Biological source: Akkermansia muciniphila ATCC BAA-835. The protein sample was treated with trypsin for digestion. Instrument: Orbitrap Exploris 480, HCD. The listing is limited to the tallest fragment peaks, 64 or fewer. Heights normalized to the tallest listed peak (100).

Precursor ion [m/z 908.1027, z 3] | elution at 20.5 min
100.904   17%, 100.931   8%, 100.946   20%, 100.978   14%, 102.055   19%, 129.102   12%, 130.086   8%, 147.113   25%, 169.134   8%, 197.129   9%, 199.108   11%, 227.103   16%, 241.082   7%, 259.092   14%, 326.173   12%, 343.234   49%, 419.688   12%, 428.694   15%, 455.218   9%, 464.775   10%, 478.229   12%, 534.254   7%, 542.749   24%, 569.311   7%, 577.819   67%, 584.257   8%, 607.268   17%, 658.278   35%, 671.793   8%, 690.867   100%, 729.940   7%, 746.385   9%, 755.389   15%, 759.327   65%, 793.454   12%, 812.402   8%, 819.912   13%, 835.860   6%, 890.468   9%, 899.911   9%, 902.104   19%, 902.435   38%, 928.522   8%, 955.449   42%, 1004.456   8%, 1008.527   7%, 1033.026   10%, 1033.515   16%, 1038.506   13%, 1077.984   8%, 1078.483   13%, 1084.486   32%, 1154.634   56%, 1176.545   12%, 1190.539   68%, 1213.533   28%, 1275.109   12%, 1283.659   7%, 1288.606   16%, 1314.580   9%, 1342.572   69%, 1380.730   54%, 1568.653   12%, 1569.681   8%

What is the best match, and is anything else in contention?
RQEEDTPVEEEPEPEGRFPQPVK - 0.99

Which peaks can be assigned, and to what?
690.867 (y12++), 1342.572 (b11), 1190.539 (b20++), 577.819 (y10++), 759.327 (b6), 1154.634 (y10), 1380.730 (y12), 343.234 (y3), 955.449 (b8), 902.435 (precursor-NH3+++), 658.278 (b5), 1084.486 (b9), 1213.533 (b10), 147.113 (y1), 542.749 (b9++), 102.055 (immonium E), 902.104 (precursor-H2O+++), 607.268 (b10++), 1288.606 (b22++), 227.103 (internal EP), 755.389 (y13++), 428.694 (b7++), 259.092 (internal EE), 1078.483 (b18++ 13C), 819.912 (y14++), 419.688 (b7-H2O++), 326.173 (internal PVE), 129.102 (y1-H2O), 478.229 (b8++), 199.108 (internal TP), 1033.026 (y18++), 464.775 (y8++), 1314.580 (a11), 746.385 (y13-H2O++), 197.129 (internal PV), 130.086 (y1-NH3), 1077.984 (b18++), 169.134 (internal PV-CO), 584.257 (internal PVEEE), 1004.456 (b17++), 671.793 (b11++), 241.082 (internal EE-H2O), 569.311 (y10-NH3++)

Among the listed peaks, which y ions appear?
y1, y3, y8, y10, y12, y13, y14 and y18.